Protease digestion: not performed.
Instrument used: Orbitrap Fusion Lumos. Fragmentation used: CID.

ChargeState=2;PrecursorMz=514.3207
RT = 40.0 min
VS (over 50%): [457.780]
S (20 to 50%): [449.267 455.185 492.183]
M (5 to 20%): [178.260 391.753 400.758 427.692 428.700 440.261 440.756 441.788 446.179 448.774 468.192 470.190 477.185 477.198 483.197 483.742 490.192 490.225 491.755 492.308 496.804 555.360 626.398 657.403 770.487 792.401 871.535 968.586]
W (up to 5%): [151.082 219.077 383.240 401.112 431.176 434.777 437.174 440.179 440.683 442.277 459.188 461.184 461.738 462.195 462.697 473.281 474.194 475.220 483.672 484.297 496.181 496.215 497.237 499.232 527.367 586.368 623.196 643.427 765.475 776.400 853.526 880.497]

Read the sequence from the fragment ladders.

The neutral mass calculated from the precursor m/z 514.3207 and charge 2+ is 1026.627 Da.

Reading from the C-terminal end, the y series starts at water plus a proton (19.018):
y 473.281: +454.263 = residues not identified by this step
y 586.368: +113.087 = L/I
y 657.403: +71.035 = A
y 770.487: +113.084 = L/I
y 871.535: +101.048 = T
From the final y ion to the full peptide (MH+): 156.10 = R

We read the b series from the N-terminus, starting from a proton (1.007):
b 442.277: +441.270 = residues not identified by this step
b 555.360: +113.083 = L/I
b 626.398: +71.038 = A
From the final b ion to the full peptide (MH+, water subtracted): 383.23 = residues not identified by this step

That gives RTLALA[383.23]; these steps do not settle the rest. L stands for leucine or isoleucine, which have the same mass.

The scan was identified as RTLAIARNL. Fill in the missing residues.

RNL weighs 383.228, for the gap of 383.23.
The peptide's calculated mass is 1026.630 Da.

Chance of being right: 0.99
Assignments:
y4	473.281
y5	586.368
y6	657.403
y7	770.487
y8	871.535
b4	442.277
b5	555.360
b6	626.398
b7++	391.753
b8++	448.774
y8-H2O	853.526
b7-NH3	765.475
b7-NH3++	383.240
b8-NH3++	440.261
a5	527.367